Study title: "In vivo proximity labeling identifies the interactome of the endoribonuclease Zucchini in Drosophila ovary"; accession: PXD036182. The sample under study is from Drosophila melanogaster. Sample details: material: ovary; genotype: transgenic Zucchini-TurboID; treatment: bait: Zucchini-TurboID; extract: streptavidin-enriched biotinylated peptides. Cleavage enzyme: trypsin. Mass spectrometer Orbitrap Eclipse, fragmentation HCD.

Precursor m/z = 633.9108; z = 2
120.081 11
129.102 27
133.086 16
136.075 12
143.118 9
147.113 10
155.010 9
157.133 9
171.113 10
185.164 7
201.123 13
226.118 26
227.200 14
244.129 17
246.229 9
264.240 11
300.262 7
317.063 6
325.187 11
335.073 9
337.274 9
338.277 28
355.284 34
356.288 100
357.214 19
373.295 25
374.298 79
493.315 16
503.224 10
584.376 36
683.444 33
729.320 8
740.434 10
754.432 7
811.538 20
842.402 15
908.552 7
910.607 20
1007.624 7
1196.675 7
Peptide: GSVLVKVPQVLK (prob. 99%)
Elemental formula: C59H107N15O15
Precursor error: -0.0 ppm
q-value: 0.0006
Organism: Drosophila melanogaster
Annotated peaks: 147.113 -> y1, 811.538 -> y7, 910.607 -> y8, 244.129 -> b3, 357.214 -> b4, 584.376 -> b6, 683.444 -> b7, 908.552 -> b9, 1007.624 -> b10, 129.102 -> y1-H2O, 226.118 -> b3-H2O, 325.187 -> internal-VPQ